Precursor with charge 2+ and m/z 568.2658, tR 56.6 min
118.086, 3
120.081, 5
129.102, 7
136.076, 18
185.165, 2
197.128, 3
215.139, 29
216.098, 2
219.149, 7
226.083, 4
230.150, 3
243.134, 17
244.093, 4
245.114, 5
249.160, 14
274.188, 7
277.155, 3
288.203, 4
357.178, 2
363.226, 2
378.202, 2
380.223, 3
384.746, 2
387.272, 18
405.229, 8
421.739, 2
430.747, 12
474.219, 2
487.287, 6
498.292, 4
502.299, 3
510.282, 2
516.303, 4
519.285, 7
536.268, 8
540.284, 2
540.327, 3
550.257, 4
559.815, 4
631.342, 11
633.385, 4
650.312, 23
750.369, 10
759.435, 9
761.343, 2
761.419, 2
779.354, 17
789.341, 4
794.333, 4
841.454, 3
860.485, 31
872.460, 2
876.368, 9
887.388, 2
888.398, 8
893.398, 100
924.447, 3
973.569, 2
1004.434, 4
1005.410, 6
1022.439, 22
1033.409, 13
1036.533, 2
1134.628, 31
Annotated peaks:
mz,ion
118.086,y1 +V
274.188,y2 +R
405.229,y3 +M
536.268,y4 +M
650.312,y5 +N
779.354,y6 +E
893.398,y7 +N
1022.439,y8 +E
243.134,b2 +LE
357.178,b3 +N
761.343,y6-H2O
876.368,y7-NH3
1004.434,y8-H2O
1005.410,y8-NH3
215.139,a2
216.098,EN-CO internal
226.083,EN-H2O internal
244.093,EN internal
Likeliest peptide: LENENMMRV
P(correct): 0.99
Molecular formula: C45H78N14O16S2; Calculated monoisotopic mass: 1134.5162 Da; Precursor mass error: +0.8 ppm; Explained intensity: 48%; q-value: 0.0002; Species: Homo sapiens; Measured neutral mass: 1134.517 Da; Order taken from the database: none
Probable second peptide in the scan: YLTKEDLRV (2+, m/z 568.82): b2 277.155, b3 378.202, y3 387.272, y4 502.299, y5 631.342, b6 750.369, y6 759.435, y7 860.485, y8 973.569

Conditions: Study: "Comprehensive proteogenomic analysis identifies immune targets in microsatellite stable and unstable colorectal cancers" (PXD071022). The sample was taken from Homo sapiens. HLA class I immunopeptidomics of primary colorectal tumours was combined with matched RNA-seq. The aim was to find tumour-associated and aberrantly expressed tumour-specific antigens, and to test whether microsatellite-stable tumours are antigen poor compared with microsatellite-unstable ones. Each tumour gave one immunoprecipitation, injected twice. Recorded for this sample: material: primary tumor tissue (large intestine); clinical group: mucinous adenocarcinoma; extract: HLA class I peptides (W6/32 immunoprecipitation). No enzymatic digestion preceded the measurement of these peptides. Note that the instrument was Orbitrap Ascend.